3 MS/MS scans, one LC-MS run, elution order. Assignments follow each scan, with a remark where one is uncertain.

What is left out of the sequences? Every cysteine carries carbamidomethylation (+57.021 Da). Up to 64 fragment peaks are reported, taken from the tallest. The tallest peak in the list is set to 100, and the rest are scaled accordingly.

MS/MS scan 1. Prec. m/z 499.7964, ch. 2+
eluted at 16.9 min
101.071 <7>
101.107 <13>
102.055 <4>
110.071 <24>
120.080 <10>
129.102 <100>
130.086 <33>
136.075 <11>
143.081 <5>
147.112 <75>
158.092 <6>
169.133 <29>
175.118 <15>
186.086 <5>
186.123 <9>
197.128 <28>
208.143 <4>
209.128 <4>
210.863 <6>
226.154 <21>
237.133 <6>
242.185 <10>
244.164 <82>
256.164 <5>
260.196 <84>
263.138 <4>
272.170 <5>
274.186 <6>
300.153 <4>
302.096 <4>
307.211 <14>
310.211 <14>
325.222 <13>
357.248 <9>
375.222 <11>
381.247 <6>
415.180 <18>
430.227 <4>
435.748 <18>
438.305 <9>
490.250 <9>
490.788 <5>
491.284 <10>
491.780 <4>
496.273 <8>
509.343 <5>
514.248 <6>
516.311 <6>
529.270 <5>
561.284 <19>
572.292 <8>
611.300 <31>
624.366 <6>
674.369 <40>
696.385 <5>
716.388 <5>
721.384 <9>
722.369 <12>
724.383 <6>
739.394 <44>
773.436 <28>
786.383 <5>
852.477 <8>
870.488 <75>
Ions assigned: no assignments
Peptide call: no confident match

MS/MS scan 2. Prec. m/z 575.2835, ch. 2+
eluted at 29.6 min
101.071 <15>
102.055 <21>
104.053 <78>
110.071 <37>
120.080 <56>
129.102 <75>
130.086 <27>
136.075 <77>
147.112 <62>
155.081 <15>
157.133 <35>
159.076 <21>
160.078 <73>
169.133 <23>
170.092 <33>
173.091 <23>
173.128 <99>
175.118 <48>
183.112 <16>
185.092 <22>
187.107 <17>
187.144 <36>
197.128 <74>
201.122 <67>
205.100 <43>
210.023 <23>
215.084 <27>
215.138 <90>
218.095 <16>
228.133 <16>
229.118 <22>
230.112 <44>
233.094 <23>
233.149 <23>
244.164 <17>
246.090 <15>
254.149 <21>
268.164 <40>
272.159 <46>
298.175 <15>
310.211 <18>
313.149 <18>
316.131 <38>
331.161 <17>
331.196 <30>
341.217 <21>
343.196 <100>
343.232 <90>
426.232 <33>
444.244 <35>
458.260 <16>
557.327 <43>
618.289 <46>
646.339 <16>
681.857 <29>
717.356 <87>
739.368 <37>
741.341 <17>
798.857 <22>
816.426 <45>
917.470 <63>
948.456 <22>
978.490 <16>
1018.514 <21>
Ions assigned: y1 +K at 147.11 | y3 +PV at 343.23 | y4 +D at 458.26 | y5 +C at 618.29 | y6 +V at 717.36 | y7 +V at 816.43 | y8 +T at 917.47 | y9 +T at 1018.51 | b2 +MT at 233.09 | y1-H2O at 129.10 | y1-NH3 at 130.09 | b2-H2O at 215.08 | b3-H2O at 316.13 | a2 at 205.10 | M immonium at 104.05
Peptide call: MTTVVCDPVK [99%]

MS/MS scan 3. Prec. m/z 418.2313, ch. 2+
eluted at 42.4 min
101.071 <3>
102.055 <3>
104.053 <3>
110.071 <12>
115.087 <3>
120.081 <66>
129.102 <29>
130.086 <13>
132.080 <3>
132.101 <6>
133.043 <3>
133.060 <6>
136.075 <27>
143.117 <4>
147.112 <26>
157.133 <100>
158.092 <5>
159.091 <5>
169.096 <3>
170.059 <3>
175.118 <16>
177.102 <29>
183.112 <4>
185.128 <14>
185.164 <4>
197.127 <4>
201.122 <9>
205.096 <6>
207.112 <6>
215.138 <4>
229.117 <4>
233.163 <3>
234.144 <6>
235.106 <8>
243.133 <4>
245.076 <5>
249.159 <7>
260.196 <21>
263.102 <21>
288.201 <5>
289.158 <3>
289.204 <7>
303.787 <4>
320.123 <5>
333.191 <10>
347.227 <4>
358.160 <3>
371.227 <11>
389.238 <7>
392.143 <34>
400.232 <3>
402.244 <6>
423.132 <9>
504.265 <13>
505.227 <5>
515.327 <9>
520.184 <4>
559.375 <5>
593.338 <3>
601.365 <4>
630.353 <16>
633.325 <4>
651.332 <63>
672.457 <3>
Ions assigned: y1 +K at 147.11 | y2 +L at 260.20 | y3 +E at 389.24 | y4 +D at 504.27 | y5 +F at 651.33 | b2 +AI at 185.13 | y1-H2O at 129.10 | y1-NH3 at 130.09 | y3-H2O at 371.23 | y5-H2O at 633.33 | a2 at 157.13 | int(EL-CO) at 215.14 | int(FD-CO) at 235.11 | int(EL) at 243.13 | int(DE) at 245.08 | int(FD) at 263.10 | int(DEL) at 358.16 | int(FDE) at 392.14 | int(IFDE) at 505.23 | E immonium at 102.06 | F immonium at 120.08
Peptide call: AIFDELK [90%]

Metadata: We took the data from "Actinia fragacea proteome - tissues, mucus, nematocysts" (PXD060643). Sample from Actinia fragacea. Experimental condition: extract: SDT buffer protein extract, trypsin digest. Digestion of the proteins employed trypsin. Acquired on Q Exactive HF with HCD.